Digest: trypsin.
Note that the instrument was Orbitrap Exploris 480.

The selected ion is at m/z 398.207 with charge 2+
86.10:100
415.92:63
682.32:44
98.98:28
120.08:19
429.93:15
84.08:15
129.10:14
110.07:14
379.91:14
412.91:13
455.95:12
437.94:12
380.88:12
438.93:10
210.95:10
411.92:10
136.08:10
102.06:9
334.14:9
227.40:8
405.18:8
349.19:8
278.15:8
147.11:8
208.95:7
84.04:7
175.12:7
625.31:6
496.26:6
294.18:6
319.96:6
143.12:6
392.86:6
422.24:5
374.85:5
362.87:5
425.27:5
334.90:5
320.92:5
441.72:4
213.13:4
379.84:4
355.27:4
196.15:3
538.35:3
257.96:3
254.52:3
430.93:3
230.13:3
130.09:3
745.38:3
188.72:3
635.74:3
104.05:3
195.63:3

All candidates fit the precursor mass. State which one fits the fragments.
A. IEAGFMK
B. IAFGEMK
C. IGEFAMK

C
Series b and y, matched ions: 3 for A, 3 for B and 6 for C.

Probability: 0.99
Annotated peaks:
- imm(E-H2O), 84.04
- imm(K-NH3), 84.08
- imm(L/I), 86.10
- imm(E), 102.06
- imm(M), 104.05
- imm(F), 120.08
- y1-H2O+, 129.10
- y1-NH3+, 130.09
- a2+, 143.12
- y1+, 147.11
- y2+, 278.15
- internal GEF, 334.14
- y3+, 349.19
- internal GEFA, 405.18
- y4+, 496.26
- y5+, 625.31
- y6+, 682.32